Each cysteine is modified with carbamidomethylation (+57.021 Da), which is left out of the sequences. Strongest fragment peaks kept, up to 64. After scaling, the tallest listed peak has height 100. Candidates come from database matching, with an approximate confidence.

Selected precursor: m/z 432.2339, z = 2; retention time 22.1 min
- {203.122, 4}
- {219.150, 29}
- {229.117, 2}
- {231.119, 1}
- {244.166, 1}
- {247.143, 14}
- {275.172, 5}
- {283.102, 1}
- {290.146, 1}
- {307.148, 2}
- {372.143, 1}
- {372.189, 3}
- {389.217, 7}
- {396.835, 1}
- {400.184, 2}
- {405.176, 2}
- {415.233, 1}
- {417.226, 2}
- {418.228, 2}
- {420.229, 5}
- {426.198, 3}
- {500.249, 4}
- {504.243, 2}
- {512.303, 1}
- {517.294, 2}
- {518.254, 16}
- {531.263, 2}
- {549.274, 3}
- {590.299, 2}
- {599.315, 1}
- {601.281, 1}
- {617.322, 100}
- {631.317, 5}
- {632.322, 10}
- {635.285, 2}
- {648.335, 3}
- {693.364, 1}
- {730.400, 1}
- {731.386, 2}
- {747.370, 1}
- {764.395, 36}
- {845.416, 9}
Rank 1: VFVENGAK
Estimated confidence: 99%
PTMs: none
Chemical formula: C39H62N10O12
Monoisotopic mass: 862.4549 Da
Precursor error: -1.9 ppm
Intensity explained: 75%
Bond coverage: 5 of 7
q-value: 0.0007
Neutral mass: 862.453 Da
Stretches of unproven order: G6-K8
Fragment annotation: 617.322 [y6] | 764.395 [y7] | 219.150 [a2] | 518.254 [y5] | 247.143 [b2] | 389.217 [y4] | 275.172 [y3] | 500.249 [y5-H2O] | 372.189 [y4-NH3] | 229.117 [int(VE)] | 400.184 [int(VENG)] | 599.315 [y6-H2O] | 747.370 [y7-NH3]

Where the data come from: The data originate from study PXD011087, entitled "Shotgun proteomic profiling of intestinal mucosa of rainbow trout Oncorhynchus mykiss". The origin of the sample is Oncorhynchus mykiss. Sample details: material: posterior intestinal mucosa; treatment: Yersinia ruckeri biotype 2 (A7959-11) bath exposure; time: 3 days post exposure; extract: FASP tryptic digest. Enzyme used for proteolysis: trypsin. Spectra were acquired on TripleTOF 5600.